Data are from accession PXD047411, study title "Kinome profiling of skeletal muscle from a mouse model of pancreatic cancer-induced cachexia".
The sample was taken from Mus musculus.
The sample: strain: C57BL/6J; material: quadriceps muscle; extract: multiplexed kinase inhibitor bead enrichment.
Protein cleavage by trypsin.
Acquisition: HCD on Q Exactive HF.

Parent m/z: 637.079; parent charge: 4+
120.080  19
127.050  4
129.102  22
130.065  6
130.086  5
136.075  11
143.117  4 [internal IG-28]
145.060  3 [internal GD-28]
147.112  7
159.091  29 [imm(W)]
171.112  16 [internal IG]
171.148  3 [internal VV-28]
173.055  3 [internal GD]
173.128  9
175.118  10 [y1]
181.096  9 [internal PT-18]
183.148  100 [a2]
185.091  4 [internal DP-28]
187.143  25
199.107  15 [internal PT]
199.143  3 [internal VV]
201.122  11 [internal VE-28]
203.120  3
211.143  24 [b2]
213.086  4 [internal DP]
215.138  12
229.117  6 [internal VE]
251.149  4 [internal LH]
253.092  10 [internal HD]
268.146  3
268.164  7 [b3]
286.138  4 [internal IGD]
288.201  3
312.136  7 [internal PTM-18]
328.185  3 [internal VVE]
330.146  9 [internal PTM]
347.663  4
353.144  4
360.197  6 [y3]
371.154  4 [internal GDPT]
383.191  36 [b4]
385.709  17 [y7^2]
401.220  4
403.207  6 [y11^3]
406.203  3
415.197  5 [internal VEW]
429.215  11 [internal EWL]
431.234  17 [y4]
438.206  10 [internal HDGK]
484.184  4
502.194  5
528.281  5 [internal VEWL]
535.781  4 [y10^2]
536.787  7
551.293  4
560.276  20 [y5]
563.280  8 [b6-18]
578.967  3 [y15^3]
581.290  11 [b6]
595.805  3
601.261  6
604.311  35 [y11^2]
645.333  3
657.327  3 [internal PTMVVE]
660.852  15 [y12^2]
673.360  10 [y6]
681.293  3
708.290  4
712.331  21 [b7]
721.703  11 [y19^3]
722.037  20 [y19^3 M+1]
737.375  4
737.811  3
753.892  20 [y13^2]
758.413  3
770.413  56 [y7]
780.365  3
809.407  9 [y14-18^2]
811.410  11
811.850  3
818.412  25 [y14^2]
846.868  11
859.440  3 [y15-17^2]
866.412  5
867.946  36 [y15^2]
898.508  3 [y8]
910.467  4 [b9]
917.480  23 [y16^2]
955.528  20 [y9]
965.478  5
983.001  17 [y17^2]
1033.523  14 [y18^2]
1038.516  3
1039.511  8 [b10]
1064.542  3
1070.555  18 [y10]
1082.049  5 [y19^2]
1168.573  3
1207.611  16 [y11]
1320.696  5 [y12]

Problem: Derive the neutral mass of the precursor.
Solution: 2544.287 Da = 4 × (m/z − 1.00728).

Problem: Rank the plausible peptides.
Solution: PIGDPTMVVEWLHDGKPLEAANR (strong, 90%)

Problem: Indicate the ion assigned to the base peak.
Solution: The m/z 183.148 peak is a2, meaning the first 2 residues (PI), charge 1+, minus CO.